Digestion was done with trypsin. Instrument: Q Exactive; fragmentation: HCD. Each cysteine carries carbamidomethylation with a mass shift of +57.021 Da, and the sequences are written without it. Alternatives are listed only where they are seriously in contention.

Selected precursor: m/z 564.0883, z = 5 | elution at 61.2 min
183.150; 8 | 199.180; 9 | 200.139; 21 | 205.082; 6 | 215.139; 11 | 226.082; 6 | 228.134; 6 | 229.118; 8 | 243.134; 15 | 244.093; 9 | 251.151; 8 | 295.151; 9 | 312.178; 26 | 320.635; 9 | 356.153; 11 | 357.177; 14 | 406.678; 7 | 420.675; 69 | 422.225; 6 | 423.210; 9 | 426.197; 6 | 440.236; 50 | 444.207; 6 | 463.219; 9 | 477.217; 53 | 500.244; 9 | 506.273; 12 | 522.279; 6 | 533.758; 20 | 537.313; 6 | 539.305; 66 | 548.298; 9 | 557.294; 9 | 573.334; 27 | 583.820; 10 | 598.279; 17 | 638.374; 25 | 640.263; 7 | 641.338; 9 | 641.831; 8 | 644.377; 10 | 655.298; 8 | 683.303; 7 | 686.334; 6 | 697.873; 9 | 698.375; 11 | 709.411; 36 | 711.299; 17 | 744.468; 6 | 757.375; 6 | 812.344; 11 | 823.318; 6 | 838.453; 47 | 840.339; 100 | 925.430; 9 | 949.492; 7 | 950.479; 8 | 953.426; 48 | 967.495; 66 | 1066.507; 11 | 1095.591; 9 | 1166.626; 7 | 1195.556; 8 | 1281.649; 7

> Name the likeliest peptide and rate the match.
CHRDAAEILENILDAKEEAVVQHR
Match probability: 99%

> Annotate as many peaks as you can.
y2 = 312.18, y3 = 440.24, y4 = 539.31, y5 = 638.37, y6 = 709.41, y7 = 838.45, y8 = 967.50, y9 = 1095.59, y9++ = 548.30, y10 = 1166.63, y10++ = 583.82, y11 = 1281.65, y12++ = 697.87, b5 = 640.26, b5++ = 320.64, b6 = 711.30, b6++ = 356.15, b7 = 840.34, b7++ = 420.68, b8 = 953.43, b8++ = 477.22, b9 = 1066.51, b9++ = 533.76, b10 = 1195.56, b10++ = 598.28, b11++ = 655.30, y2-NH3 = 295.15, y3-H2O = 422.23, y3-NH3 = 423.21, y4-NH3 = 522.28, y8-H2O = 949.49, b7-NH3 = 823.32, a6 = 683.30, a7 = 812.34, a8 = 925.43, internal AK = 200.14, internal EI-CO = 215.14, internal EN-H2O = 226.08, internal NI = 228.13, internal LD = 229.12, internal EI = 243.13, internal EN = 244.09, internal LEN = 357.18, internal DAKE = 444.21, y12++ 13C = 698.38

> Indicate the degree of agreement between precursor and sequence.
With a calculated m/z of 564.0880, the error comes to +0.6 ppm.